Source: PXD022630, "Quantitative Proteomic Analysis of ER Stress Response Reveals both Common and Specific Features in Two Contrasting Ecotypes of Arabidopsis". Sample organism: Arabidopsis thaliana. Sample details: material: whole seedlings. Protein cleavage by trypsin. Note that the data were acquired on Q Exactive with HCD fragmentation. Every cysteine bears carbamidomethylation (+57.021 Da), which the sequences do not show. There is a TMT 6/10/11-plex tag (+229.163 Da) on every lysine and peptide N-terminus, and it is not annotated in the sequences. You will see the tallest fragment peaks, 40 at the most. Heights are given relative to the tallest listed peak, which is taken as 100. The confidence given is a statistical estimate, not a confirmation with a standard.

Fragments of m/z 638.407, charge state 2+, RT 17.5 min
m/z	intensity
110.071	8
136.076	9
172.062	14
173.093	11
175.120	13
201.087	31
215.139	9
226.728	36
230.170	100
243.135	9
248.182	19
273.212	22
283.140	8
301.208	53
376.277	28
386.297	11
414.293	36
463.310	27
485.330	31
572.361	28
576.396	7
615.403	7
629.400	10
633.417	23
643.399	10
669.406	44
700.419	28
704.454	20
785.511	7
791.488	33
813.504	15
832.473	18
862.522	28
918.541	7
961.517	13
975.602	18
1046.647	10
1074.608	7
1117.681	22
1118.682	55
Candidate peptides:
1. ALASAGISK: 0.90
Modifications: only the fixed ones
Chemical formula: C51[13C]8H104N12[15N]2O16
Matched intensity: 61%
Bonds covered: 8 of 8
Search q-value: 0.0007
Measured neutral mass: 1274.799 Da
Stretches of unproven order: none
Interpreted peaks: 376.28 y1, 463.31 y2, 576.40 y3, 633.42 y4, 704.45 y5, 791.49 y6, 862.52 y7, 975.60 y8, 301.21 b1, 414.29 b2, 485.33 b3, 572.36 b4, 643.40 b5, 700.42 b6, 813.50 b7, 615.40 y4-H2O, 273.21 a1, 386.30 a2, 785.51 a7, 629.40 p-H2O++, 230.17 intact tag